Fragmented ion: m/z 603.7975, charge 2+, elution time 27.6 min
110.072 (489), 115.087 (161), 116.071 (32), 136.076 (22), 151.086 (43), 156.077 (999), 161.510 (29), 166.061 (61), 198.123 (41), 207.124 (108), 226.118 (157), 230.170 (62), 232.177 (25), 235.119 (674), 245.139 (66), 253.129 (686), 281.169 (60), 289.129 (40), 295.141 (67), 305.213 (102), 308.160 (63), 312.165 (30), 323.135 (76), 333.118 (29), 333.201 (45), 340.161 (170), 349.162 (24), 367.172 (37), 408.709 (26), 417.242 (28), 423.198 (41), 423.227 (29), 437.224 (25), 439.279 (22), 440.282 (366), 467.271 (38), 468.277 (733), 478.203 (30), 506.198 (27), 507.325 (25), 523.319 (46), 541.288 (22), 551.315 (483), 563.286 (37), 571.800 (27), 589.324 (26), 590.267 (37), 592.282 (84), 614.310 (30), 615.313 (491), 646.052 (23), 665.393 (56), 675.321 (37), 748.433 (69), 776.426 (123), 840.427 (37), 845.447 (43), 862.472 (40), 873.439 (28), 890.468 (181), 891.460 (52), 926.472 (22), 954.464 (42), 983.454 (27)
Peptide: [TMTpro]-YM[Oxidation]PQNPH, probability 0.98
Elemental formula: C47[13C]7H80N12[15N]2O15S | Calculated monoisotopic mass: 1205.5824 Da | Precursor mass error: -1.6 ppm | Matched intensity: 77% | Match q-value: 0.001 | Neutral mass: 1205.580 Da
Interpreted peaks: y1+ = 156.077, y2+ = 253.129, y3+ = 367.172, y5+ = 592.282, b1+ = 468.277, b2+ = 615.313, b4+ = 840.427, b5+ = 954.464, y2-H2O+ = 235.119, y3-H2O+ = 349.162, y4-NH3+ = 478.203, y6-CH4SO+ = 675.321, b2-CH4SO+ = 551.315, b4-CH4SO+ = 776.426, b5-CH4SO+ = 890.468, a1+ = 440.282, a5+ = 926.472, parent-CH4SO++ = 571.800, int. PQ-CO = 198.123, int. PQ = 226.118, int. PQN = 340.161, H immonium = 110.072, Y immonium = 136.076, intact tag = 305.213

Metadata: Source organism: Homo sapiens. Experimental condition: strain: HEK293; material: cells; fraction: 8. The peptides come from proteins digested with trypsin. How were the spectra acquired? On Q Exactive, using HCD.